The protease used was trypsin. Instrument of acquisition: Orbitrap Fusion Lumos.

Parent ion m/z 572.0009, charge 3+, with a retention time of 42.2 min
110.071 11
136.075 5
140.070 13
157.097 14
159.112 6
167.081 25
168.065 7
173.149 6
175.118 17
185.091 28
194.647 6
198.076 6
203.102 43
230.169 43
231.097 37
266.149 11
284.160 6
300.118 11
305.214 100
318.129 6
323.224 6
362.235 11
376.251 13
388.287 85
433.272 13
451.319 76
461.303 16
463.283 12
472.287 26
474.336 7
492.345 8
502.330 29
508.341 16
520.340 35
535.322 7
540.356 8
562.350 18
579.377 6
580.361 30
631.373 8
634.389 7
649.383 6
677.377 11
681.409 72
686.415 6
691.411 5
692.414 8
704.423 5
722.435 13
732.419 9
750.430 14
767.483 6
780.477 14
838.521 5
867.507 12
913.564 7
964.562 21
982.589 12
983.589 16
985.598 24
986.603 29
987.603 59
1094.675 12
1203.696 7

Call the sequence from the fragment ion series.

Taking the precursor at m/z 572.0009 with its charge of 3+, we get a neutral mass of 1712.981 Da.

Start at 19.018 (water plus a proton) and follow the y series from the C-terminus:
y1 451.319: +432.301 = K(+304.21)
y2 580.361: +129.042 = E
y3 681.409: +101.048 = T
y4 780.477: +99.068 = V
y5 867.507: +87.030 = S
y6 964.562: +97.055 = P
From the end of the y ladder to the whole peptide (MH+): 749.43 = an unread stretch

With a proton (1.007) as the starting point, the b ladder from the N-terminus reads:
b2 231.097: +230.090 = tentatively E + T, or M + V, order unknown
b3 318.129: +87.032 = S
b4 750.430: +432.301 = K(+304.21)

Together the steps give [gap 230.090]SK[+304.2071]PSVTEK[+304.2071], with each open stretch written as its mass.

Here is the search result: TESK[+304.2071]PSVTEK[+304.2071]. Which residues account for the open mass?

230.090: TE, 230.090 by calculation
Its calculated mass is 1712.981 Da, and the precursor gives 1712.981.

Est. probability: 0.99
Assigned peaks: 451.319: y1, 580.361: y2, 681.409: y3, 780.477: y4, 867.507: y5, 964.562: y6, 231.097: b2, 318.129: b3, 750.430: b4, 562.350: y2-H2O, 300.118: b3-H2O, 732.419: b4-H2O, 203.102: a2, 722.435: a4, 266.149: int(PSV-H2O), 284.160: int(PSV), 631.373: int(ESK[+304.2071]-H2O), 649.383: int(ESK[+304.2071]), 704.423: int(SK[+304.2071]PS), 305.214: intact tag